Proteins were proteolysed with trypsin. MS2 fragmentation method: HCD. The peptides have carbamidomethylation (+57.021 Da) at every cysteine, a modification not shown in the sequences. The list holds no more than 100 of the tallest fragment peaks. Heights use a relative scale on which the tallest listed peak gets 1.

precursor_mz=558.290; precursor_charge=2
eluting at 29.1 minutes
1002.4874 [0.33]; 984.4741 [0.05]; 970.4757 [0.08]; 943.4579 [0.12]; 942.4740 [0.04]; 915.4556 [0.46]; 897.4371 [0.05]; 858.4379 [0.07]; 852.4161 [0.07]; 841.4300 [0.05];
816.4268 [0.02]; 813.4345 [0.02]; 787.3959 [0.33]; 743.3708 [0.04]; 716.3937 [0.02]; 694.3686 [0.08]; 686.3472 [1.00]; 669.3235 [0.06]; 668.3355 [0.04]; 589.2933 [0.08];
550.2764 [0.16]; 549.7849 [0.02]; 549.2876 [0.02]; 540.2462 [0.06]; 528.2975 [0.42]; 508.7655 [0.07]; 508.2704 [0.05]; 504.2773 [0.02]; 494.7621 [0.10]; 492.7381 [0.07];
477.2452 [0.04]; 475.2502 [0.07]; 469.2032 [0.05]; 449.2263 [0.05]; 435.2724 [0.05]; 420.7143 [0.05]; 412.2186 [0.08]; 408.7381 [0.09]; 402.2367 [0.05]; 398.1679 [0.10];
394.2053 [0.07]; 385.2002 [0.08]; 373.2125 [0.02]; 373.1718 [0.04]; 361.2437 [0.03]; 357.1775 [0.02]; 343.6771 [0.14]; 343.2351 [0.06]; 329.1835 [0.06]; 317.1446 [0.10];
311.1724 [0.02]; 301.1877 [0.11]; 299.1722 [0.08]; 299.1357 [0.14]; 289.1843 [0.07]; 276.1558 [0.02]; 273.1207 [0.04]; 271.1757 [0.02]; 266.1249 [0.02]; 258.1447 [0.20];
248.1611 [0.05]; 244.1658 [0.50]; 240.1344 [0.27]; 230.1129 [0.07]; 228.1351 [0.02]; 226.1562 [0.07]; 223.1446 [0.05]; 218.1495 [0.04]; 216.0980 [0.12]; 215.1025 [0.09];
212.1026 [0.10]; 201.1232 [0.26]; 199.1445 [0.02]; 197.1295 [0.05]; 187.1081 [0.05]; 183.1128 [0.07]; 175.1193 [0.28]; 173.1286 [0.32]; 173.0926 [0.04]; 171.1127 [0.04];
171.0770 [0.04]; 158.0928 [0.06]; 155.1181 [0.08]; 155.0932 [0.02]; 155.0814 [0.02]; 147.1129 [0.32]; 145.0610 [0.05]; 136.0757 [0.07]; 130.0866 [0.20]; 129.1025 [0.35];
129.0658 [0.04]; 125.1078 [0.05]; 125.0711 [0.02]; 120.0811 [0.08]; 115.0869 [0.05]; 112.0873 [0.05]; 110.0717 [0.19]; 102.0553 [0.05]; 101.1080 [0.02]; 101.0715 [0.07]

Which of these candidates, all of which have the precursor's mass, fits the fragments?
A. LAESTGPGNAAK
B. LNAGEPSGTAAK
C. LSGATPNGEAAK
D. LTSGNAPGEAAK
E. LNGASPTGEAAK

The answer is C, LSGATPNGEAAK. Series b and y, matched ions: 4 for A, 7 for B, 15 for C, 5 for D and 6 for E.

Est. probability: 0.99
Fragment ions: y1 147.1129, y2 218.1495, y3 289.1843, y5 475.2502, y6 589.2933, y7 686.3472, y7^2 343.6771, y8 787.3959, y8^2 394.2053, y9 858.4379, y10 915.4556, y11 1002.4874, b2 201.1232, b3 258.1447, b4 329.1835, y1-H2O 129.1025, y1-NH3 130.0866, y3-H2O 271.1757, y7-H2O 668.3355, y7-NH3 669.3235, y8-H2O^2 385.2002, y9-H2O^2 420.7143, y10-H2O 897.4371, y10-H2O^2 449.2263, y11-H2O 984.4741, y11-H2O^2 492.7381, b2-H2O 183.1128, b3-H2O 240.1344, b4-H2O 311.1724, b5-H2O 412.2186, a2 173.1286, a4 301.1877, precursor-H2O^2 549.2876, int. GA-CO 101.0715, int. GA 129.0658, int. SG 145.0610, int. AT-H2O 155.0814, int. AT 173.0926, int. PN 212.1026, int. SGA 216.0980, int. GAT 230.1129, int. SGAT 317.1446, int. PNGE 398.1679, int. PNGEA 469.2032, imm. K 101.1080, imm. E 102.0553, precursor-H2O^2 M+1 549.7849